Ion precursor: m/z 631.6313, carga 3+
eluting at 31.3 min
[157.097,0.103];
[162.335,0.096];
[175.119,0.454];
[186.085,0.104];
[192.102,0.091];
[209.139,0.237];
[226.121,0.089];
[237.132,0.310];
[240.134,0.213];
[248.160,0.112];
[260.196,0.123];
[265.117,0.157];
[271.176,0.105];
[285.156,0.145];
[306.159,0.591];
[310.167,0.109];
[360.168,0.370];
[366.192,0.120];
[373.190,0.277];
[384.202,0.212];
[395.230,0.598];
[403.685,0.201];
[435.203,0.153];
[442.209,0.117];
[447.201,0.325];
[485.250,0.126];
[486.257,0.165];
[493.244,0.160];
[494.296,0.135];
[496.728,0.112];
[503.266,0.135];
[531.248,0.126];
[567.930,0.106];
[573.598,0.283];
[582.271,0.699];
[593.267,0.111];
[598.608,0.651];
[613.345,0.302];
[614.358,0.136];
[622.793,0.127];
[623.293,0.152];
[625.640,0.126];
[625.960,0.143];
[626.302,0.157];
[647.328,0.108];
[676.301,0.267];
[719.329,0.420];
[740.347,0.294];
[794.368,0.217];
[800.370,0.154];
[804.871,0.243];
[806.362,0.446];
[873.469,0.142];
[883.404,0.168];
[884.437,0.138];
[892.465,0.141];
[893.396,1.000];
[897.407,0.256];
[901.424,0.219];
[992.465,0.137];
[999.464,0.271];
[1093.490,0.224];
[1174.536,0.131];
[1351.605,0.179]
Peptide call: VGQEKEETVSSHFEMR
Conf.: almost certain
PTMs: none; Error: -0.7 ppm; Backbone bonds with an ion: 14 of 15; Species: Homo sapiens; Neutral mass: 1891.872 Da; Stretches of unproven order: none
Ions assigned: 157.10 b2, 175.12 y1, 186.09 int(GQ), 285.16 b3, 306.16 y2, 360.17 y5++, 403.69 y6++, 435.20 y3, 442.21 b8-H2O++, 447.20 y7++, 496.73 y8++, 582.27 y4, 598.61 y15+++, 625.96 precursor-NH3+++, 676.30 y11++, 719.33 y5, 740.35 y12++, 794.37 b14++, 800.37 b7, 804.87 y13++, 806.36 y6, 883.40 b8-H2O, 893.40 y7, 897.41 y15++, 901.42 b8, 992.47 y8, 1351.61 y11

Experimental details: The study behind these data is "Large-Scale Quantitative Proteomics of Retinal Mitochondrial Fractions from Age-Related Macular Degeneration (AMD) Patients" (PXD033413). The origin of the sample is Homo sapiens. Experimental condition: material: retinal pigment epithelium, organelle-enriched fraction; clinical group: no AMD (Minnesota Grading System stage 1). Digestion enzyme: trypsin. The data come from Orbitrap Fusion Lumos.